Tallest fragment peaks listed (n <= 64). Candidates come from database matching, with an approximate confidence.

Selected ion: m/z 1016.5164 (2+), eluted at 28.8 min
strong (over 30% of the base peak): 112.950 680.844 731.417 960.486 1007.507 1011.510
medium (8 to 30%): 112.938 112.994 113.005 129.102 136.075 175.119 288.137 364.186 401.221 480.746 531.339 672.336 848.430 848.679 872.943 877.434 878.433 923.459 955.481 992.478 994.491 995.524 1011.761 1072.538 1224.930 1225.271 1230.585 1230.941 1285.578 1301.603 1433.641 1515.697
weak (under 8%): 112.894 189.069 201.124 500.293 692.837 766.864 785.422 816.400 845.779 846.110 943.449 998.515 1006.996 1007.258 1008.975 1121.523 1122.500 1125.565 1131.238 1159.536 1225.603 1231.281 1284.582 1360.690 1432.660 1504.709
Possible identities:
  MGVIVGDLATDNDAERLSR, 0.99
Formula: C83H142N26O31S
Matched intensity: 45%
Backbone bonds with an ion: 10 of 18
Source protein: Hydrogenase accessory protein HypB (Amuc_1398, B2UKU9)
Location: 76-94
Species: Akkermansia muciniphila
Precursor neutral mass: 2031.018 Da
Annotation: 175.119 = y1+ +R; 531.339 = y4+ +RLS; 731.417 = y6+ +AE; 960.486 = y8+ +ND; 1360.690 = y12+; 680.844 = y12++; 766.864 = y14++ +GD; 816.400 = y15++ +V; 872.943 = y16++ +I; 189.069 = b2+ +MG; 288.137 = b3+ +V; 401.221 = b4+ +I; 500.293 = b5+ +V; 672.336 = b7+ +GD; 785.422 = b8+ +L; 1072.538 = b11+ +ATD; 1301.603 = b13+ +ND; 943.449 = y8-NH3+; 1159.536 = y10-NH3+; 1515.697 = y14-NH3+; 1284.582 = b13-NH3+; 1007.507 = prec-H2O++; 201.124 = internal LS; 1285.578 = b13-NH3+ M+1

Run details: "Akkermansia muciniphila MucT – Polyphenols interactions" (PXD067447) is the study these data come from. Taxonomy: Akkermansia muciniphila ATCC BAA-835. The study examines how the gut bacterium Akkermansia muciniphila MucT adapts at the proteome level to dietary proanthocyanidins, with attention to iron acquisition and xenosiderophore uptake. Cultures were grown in basal medium with cranberry PACs, grape skin PACs, urolithin A or a vehicle control, in triplicate, and harvested after 12 and 21 hours. Recorded for this sample: strain: MucT (ATCC BAA-835); material: cells; medium: basal medium; treatment: vehicle control; time: 21 h. Cleaved with trypsin. The instrument in this experiment was Orbitrap Exploris 480; ions were fragmented by HCD.